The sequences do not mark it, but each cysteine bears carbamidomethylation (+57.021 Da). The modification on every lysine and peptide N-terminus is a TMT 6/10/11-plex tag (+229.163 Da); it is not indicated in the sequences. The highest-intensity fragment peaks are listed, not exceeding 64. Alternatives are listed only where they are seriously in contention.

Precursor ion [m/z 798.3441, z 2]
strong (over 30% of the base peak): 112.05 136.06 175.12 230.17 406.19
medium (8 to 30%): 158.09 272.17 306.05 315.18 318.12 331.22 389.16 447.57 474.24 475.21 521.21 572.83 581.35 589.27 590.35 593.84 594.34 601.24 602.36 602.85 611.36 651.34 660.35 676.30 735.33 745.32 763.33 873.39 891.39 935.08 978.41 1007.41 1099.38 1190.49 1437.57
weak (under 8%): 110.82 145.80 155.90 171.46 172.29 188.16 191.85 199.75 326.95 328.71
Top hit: EDDSSQSPN(+0.98)ACR (0.99)
Modifications: deamidation on N9
From protein: Endoplasmic reticulum-Golgi intermediate compartment protein 2 (ERGIC2, Q96RQ1)
Residues: 160-171
Measured neutral mass: 1594.674 Da
Order taken from the database: E1-D2, A10-C11
Ions assigned:
158.09: y1-NH3
175.12: y1
230.17: tag ion
318.12: y2-NH3
331.22: a1
389.16: y3-NH3
406.19: y3
474.24: b2
521.21: y4
589.27: b3
601.24: y5-NH3
676.30: b4
735.33: a5
745.32: b5-H2O
763.33: b5
891.39: b6
978.41: b7
1007.41: y9
1190.49: b9

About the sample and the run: Derived from Homo sapiens. Experimental condition: strain: MIA PaCa-2; material: cells. Cleavage enzyme: trypsin. What were the spectra measured on? Q Exactive.